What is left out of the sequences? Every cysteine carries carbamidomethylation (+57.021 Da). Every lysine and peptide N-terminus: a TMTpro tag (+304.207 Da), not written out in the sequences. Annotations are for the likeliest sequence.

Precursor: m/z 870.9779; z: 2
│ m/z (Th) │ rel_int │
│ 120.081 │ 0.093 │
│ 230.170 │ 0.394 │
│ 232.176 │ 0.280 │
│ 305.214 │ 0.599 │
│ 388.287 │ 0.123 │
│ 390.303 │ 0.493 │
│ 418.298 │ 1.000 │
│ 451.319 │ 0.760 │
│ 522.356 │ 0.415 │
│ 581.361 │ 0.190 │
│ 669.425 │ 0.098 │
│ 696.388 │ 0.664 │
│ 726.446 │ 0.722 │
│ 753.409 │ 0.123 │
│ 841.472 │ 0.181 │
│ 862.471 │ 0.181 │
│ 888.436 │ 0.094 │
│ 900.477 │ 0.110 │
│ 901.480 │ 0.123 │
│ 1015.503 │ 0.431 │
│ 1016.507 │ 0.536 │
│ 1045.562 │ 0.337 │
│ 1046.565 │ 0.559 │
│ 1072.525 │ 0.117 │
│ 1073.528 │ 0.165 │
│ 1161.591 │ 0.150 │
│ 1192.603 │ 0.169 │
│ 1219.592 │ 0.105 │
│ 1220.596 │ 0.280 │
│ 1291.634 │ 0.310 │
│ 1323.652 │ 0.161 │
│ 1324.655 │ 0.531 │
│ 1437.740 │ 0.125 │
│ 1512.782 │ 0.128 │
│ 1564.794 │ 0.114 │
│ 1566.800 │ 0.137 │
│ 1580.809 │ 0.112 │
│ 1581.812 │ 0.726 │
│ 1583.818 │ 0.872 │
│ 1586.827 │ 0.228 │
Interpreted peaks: {"b(1)": 418.298, "y(1)": 451.319, "y(4)": 726.446, "b(3)": 696.388, "whole tag": 305.214, "b(6) isotope": 1016.507, "a(1)": 390.303, "b(6)": 1015.503, "y(2)": 522.356, "y(7)": 1045.562, "b(2)": 581.361, "y(5)": 841.472, "y(9)": 1323.652, "b(4)": 753.409, "b(5) isotope": 901.480, "b(7)": 1072.525, "b(5)": 900.477, "b(8)": 1219.592, "y(3)": 669.425, "Imm-F": 120.081}
Candidate: IYDGFDGFAK
Confidence in the match: 0.99
Modifications: only the fixed ones
Chemical formula: C70[13C]14H123N13[15N]4O22
Theoretical neutral mass: 1739.9380 Da
Mass error: +1.9 ppm
Share of listed intensity explained: 56%
Bonds covered: 9 of 9
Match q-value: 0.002
Observed mass: 1739.941 Da
Peptide ends: one end was not made by the enzyme
Order not fixed by the main ion series: none

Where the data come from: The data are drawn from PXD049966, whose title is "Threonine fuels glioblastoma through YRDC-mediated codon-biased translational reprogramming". The material is from Homo sapiens. Recorded for this sample: strain: GSC456; material: glioblastoma stem cells; health: glioblastoma; fraction: 04. The sample was digested using trypsin. Note that the data were acquired on Orbitrap Fusion Lumos with HCD fragmentation.